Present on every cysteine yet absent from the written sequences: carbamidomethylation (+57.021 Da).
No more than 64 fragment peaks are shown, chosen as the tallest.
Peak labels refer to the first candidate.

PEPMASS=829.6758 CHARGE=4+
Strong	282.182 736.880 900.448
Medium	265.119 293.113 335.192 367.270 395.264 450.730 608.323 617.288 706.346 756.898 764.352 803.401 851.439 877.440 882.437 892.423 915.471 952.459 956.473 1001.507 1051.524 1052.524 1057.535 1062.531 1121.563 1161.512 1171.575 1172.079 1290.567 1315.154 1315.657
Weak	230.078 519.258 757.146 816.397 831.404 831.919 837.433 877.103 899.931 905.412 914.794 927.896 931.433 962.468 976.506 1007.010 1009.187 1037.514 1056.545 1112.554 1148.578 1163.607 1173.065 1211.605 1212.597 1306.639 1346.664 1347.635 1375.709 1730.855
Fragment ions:
- 706.346: y6
- 803.401: y7 +P
- 900.448: y8 +P
- 450.730: y8++
- 1037.514: y9 +H
- 519.258: y9++
- 1347.635: y11 +FY
- 831.404: y14++ +SNL
- 899.931: y15++ +H
- 956.473: y16++ +I
- 1056.545: y18++ +TV
- 1171.575: y20++ +TE
- 1315.154: y23++ +SSL
- 877.103: y23+++
- 914.794: y24+++ +I
- 1051.524: y28+++
- 293.113: b2 +YE
- 882.437: y8-H2O
- 1112.554: y19-NH3++
- 1306.639: y23-NH3++
- 976.506: b18-NH3++
- 265.119: a2
- 282.182: int PAL
- 395.264: int PALI
- 877.440: y23+++ iso1
- 1172.079: y20++ iso1
- 1315.657: y23++ iso1
Candidates:
1. YEPALISSLTETVIHSNLFYHPPPTMTEK (prob. 0.99)
Molecular formula: C152H231N35O46S
Calculated mass: 3314.6533 Da
Precursor mass error: +6.3 ppm
Cleavages seen: 14 of 28
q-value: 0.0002

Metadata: The digest was prepared with trypsin. Fragmentation mode: HCD.